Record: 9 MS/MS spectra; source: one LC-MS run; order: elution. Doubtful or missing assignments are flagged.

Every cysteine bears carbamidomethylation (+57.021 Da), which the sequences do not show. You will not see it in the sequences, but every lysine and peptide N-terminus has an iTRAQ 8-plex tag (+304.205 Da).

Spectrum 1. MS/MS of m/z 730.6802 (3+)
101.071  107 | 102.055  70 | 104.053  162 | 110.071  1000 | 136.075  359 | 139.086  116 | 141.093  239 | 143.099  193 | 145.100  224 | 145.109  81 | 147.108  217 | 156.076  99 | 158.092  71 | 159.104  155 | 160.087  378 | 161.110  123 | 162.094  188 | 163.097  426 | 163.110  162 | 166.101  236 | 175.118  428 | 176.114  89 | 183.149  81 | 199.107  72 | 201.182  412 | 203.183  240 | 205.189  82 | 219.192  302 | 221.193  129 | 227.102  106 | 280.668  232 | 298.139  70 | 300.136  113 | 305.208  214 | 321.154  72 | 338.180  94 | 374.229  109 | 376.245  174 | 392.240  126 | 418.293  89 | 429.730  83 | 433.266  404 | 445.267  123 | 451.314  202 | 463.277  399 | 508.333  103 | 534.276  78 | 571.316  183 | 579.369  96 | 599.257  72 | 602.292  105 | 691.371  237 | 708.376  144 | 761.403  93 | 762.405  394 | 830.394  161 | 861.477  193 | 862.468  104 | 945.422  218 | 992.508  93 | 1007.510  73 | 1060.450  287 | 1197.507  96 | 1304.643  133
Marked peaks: imm(E) (102.055) | imm(M) (104.053) | imm(H) (110.071) | imm(Y) (136.075) | y1-NH3 (158.092) | y1 (175.118) | internal APM (300.136) | cleaved tag (305.208) | y2-NH3 (321.154) | y2 (338.180) | b1 (392.240) | b2-H2O (445.267) | b2 (463.277) | y9++ (599.257) | y4 (602.292) | b4 (691.371) | b5 (762.405) | y6 (830.394) | b6 (861.477) | y7 (945.422) | b7 (992.508) | y8 (1060.450) | y9 (1197.507)
Candidates, best first:
- SAPMAVMHN(deam)DVEYTYR picked at isotope +1 (90%)
Modifications: deamidation on N9; Molecular formula: C88[13C]7H145N24[15N]O30S2; Intensity explained: 43%; Backbone bonds with an ion: 12 of 15

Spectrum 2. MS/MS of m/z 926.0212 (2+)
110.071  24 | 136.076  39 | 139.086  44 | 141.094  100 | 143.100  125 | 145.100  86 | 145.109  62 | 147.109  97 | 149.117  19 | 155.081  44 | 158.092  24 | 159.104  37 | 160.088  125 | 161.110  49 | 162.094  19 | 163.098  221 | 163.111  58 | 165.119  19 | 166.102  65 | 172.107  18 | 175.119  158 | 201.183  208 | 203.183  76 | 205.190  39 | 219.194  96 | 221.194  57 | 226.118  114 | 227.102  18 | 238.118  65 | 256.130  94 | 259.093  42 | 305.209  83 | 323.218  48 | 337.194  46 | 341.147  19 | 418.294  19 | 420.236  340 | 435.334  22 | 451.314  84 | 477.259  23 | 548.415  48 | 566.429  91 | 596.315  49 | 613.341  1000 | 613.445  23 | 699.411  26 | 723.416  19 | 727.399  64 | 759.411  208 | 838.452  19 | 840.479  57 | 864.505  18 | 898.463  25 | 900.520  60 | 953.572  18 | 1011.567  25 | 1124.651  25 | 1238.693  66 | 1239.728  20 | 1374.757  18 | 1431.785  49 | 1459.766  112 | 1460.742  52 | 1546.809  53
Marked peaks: imm(H) (110.071) | y1-NH3 (158.092) | y1 (175.119) | cleaved tag (305.209) | b1 (420.236) | b2 (477.259) | b3-H2O (596.315) | y6 (613.341) | b11-H2O++ (723.416) | b4 (727.399) | b5 (840.479) | y9 (898.463) | b6 (953.572) | y10 (1011.567) | y11 (1124.651) | b9 (1238.693) | y13 (1374.757) | y14 (1431.785)
Candidates, best first:
- N(deam)GHIIIGIDPQVGGR (98%)
Modifications: deamidation on N1; Molecular formula: C74[13C]7H135N24[15N]O24; Intensity explained: 41%; Backbone bonds with an ion: 7 of 14

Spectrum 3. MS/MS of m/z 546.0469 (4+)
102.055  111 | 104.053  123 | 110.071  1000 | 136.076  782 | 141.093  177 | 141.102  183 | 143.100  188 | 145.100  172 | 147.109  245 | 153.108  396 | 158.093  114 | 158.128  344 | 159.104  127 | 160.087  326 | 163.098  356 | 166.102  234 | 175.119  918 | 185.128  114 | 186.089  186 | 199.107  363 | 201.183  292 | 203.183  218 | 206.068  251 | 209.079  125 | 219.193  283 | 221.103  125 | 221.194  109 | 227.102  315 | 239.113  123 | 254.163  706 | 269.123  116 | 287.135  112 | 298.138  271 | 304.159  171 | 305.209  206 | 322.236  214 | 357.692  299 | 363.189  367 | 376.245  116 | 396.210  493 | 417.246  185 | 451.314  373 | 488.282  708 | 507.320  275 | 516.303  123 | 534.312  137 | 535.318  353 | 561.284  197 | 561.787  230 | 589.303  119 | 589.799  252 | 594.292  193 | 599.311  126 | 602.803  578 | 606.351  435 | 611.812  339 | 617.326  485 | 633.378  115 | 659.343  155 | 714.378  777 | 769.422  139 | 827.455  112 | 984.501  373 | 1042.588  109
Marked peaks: imm(E) (102.055) | imm(H) (110.071) | imm(Y) (136.076) | y1-NH3 (158.093) | y1 (175.119) | internal AL (185.128) | internal PE-CO (199.107) | internal HT-H2O (221.103) | internal PE (227.102) | internal HT (239.113) | y2-NH3 (287.135) | internal PEA (298.138) | y2 (304.159) | y6++ (357.692) | y3 (417.246) | y4 (488.282) | b2-H2O (535.318) | b7-H2O++ (561.284) | b7-NH3++ (561.787) | y5-H2O (599.311) | b3-H2O (606.351) | b8-H2O++ (611.812) | y5 (617.326) | y6 (714.378) | b4-H2O (769.422) | y7 (827.455) | b6-H2O (984.501)
Candidates, best first:
- TFAYTNHTLLPEALER picked at isotope +1 (90%)
Modifications: only the fixed ones; Molecular formula: C92[13C]7H154N25[15N]O29; Intensity explained: 51%; Backbone bonds with an ion: 7 of 15

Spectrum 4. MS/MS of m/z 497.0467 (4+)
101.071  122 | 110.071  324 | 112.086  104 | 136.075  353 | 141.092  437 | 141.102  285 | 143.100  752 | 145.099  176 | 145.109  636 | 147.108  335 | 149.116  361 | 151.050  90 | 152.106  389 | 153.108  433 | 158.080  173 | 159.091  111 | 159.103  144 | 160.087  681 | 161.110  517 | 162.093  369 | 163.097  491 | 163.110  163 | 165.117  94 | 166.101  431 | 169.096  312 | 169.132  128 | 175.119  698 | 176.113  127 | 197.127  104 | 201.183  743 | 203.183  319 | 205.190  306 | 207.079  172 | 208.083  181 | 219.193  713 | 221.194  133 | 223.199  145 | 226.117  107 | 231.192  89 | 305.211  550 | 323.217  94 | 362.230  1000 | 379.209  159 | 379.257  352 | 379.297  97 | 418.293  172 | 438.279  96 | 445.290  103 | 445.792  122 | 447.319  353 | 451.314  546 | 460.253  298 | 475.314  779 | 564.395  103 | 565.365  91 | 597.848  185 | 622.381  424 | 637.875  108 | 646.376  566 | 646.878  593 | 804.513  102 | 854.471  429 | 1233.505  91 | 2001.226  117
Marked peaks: imm(R-NH3) (112.086) | y1 (175.119) | cleaved tag (305.211) | b1 (362.230) | y7++ (379.209) | internal PAIR (438.279) | a2 (447.319) | y4 (460.253) | b2 (475.314) | y11++ (597.848) | b3 (622.381) | y12++ (646.376) | y12++ isotope (646.878) | y8 (854.471)
Candidates, best first:
- GIFAPAIRPPTVPTSR picked at isotope +1 (99%)
Modifications: only the fixed ones; Molecular formula: C84[13C]7H150N25[15N]O23; Intensity explained: 32%; Backbone bonds with an ion: 9 of 15

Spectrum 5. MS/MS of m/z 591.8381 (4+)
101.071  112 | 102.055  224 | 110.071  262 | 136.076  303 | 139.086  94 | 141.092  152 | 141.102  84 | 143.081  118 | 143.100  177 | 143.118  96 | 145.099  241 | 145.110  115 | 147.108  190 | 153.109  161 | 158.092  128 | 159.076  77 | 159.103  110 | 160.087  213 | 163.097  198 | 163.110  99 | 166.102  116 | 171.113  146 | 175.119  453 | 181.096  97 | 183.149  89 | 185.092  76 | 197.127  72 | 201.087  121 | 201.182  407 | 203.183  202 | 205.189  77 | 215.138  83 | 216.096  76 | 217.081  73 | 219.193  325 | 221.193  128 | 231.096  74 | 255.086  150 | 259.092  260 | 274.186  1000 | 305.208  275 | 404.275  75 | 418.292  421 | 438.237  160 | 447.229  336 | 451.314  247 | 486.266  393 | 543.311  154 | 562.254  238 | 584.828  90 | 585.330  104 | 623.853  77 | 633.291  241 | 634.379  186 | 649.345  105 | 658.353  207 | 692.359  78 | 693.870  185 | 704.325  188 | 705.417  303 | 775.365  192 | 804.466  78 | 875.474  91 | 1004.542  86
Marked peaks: imm(E) (102.055) | y1-NH3 (158.092) | y1 (175.119) | y2 (274.186) | b1 (418.292) | y4 (486.266) | y8++ (623.853) | b3 (634.379) | y15+++ (649.345) | b4 (705.417) | b5 (804.466) | b7 (1004.542)
Candidates, best first:
- LTN(deam)AVAEIVNKDPDVR picked at isotope +1 (90%)
Modifications: deamidation on N3; Molecular formula: C89[13C]14H175N27[15N]2O33; Intensity explained: 30%; Backbone bonds with an ion: 9 of 15

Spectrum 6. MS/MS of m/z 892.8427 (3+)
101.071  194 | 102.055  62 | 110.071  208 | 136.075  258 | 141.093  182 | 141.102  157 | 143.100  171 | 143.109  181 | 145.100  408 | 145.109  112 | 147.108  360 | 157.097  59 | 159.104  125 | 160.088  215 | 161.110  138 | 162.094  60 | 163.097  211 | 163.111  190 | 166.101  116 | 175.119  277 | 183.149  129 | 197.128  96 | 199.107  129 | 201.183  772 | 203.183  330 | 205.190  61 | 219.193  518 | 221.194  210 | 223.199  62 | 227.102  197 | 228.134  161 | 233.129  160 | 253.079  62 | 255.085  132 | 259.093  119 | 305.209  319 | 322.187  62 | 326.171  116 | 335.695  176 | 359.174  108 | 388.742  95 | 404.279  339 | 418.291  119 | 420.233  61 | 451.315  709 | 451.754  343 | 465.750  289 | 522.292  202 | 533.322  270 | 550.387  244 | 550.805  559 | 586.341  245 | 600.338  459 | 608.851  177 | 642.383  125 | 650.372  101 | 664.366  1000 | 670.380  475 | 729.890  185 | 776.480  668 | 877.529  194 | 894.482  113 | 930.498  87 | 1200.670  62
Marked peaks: imm(Q) (101.071) | imm(E) (102.055) | imm(H) (110.071) | imm(Y) (136.075) | internal GV (157.097) | internal TP (199.107) | internal PE (227.102) | internal VQ (228.134) | cleaved tag (305.209) | internal PEV (326.171) | b3++ (335.695) | internal VQM (359.174) | y4++ (388.742) | b1 (404.279) | y1 (451.315) | b5++ (465.750) | b6++ (522.292) | b2 (533.322) | y2 (550.387) | b7++ (550.805) | b8++ (600.338) | a3 (642.383) | b9++ (664.366) | b3 (670.380) | b10++ (729.890) | y4 (776.480) | y5 (877.529) | b5 (930.498)
Candidates, best first:
- VEHPYLGVQMVQLTPEVK picked at isotope +1 (99%)
Modifications: only the fixed ones; Molecular formula: C108[13C]14H199N29[15N]2O33S; Intensity explained: 54%; Backbone bonds with an ion: 13 of 17

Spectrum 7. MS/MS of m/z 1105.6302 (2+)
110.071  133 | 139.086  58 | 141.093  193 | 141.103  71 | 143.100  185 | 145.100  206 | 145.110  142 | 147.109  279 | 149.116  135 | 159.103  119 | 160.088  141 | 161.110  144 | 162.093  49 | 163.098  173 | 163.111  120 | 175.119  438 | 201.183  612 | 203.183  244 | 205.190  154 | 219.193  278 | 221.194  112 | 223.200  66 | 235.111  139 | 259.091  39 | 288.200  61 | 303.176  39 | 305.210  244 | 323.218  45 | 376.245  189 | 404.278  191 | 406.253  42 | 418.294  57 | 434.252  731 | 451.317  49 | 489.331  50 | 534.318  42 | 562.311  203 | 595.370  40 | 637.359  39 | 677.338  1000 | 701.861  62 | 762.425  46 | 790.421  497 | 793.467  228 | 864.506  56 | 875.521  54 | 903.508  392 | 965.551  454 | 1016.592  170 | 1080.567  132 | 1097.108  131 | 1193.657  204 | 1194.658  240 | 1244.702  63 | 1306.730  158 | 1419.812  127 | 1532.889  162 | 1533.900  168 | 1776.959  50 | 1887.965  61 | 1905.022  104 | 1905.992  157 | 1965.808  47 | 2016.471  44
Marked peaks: imm(H) (110.071) | y1 (175.119) | y2 (288.200) | cleaved tag (305.210) | a1 (406.253) | b1 (434.252) | a2 (534.318) | b2 (562.311) | y5 (595.370) | b3 (677.338) | a4 (762.425) | b4 (790.421) | y7 (793.467) | y8 (864.506) | b5 (903.508) | y9 (965.551) | b6 (1016.592) | y10 (1080.567) | y11 (1193.657) | y11 isotope (1194.658) | b8 (1244.702) | y12 (1306.730) | y13 (1419.812) | y14 (1532.889) | y14 isotope (1533.900) | b15-NH3 (1905.022)
Candidates, best first:
- Q(deam)QDLIILDTAPTGHLLR picked at isotope +1 (90%)
Modifications: deamidation on Q1; Molecular formula: C91[13C]7H165N26[15N]O30; Intensity explained: 55%; Backbone bonds with an ion: 13 of 16

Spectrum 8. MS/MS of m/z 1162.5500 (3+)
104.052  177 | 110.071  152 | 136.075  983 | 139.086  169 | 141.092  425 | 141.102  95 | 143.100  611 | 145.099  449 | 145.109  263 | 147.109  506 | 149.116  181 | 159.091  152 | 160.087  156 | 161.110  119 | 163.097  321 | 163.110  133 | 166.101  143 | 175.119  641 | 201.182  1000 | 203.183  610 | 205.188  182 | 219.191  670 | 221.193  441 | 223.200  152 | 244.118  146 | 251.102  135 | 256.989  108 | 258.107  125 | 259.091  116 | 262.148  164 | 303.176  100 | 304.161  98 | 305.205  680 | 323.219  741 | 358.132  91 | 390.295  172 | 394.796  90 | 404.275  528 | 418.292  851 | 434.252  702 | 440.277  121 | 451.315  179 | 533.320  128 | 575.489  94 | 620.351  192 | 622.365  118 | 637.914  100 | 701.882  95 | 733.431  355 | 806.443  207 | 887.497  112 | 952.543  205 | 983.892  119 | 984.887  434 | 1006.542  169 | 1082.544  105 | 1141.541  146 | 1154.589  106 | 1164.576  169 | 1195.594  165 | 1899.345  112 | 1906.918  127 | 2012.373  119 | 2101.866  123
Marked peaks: imm(M) (104.052) | imm(W) (159.091) | y1 (175.119) | y2 (262.148) | b1 (404.275) | b3 (620.351) | b4 (733.431) | y5 (952.543) | b6 (1006.542) | y7 (1154.589)
Candidates, best first:
- VSELCLGTMTFGQDWGWGSDKEESR picked at isotope +2 (50%)
- VSELCLGTMTFGQ(deam)DWGWGSDKEESR picked at isotope +1 (35%)

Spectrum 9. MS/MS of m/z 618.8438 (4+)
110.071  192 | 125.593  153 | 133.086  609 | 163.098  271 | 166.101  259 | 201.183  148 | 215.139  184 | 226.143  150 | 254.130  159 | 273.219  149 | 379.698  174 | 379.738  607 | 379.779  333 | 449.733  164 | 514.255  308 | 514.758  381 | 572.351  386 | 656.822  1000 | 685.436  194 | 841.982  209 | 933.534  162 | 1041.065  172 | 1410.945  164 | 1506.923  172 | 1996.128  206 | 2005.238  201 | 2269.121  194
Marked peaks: imm(H) (110.071) | b5++ (449.733) | b6++ (514.255) | b6++ isotope (514.758) | y5 (572.351) | b9++ (656.822) | y6 (685.436) | y8 (933.534)
Candidates, best first:
- EHQQAELGDLLFTIVNLAR picked at isotope +1 (90%)
Modifications: only the fixed ones; Molecular formula: C103[13C]7H179N30[15N]O33; Intensity explained: 38%; Backbone bonds with an ion: 6 of 18

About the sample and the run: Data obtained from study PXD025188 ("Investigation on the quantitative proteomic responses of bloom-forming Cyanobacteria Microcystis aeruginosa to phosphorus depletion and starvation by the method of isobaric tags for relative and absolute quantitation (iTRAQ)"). This one is from Microcystis aeruginosa. Conditions of this sample: strain: FACHB-905; material: cells; medium: BG-11 with varied phosphorus; time: 7 days; mixed conditions: phosphorus 5.4 mg/L (2 replicates), 0.054 mg/L (3 replicates), 0 mg/L (3 replicates); fraction: SCX fraction 10. Digest: trypsin. Precursors were fragmented using HCD; instrument: Q Exactive HF.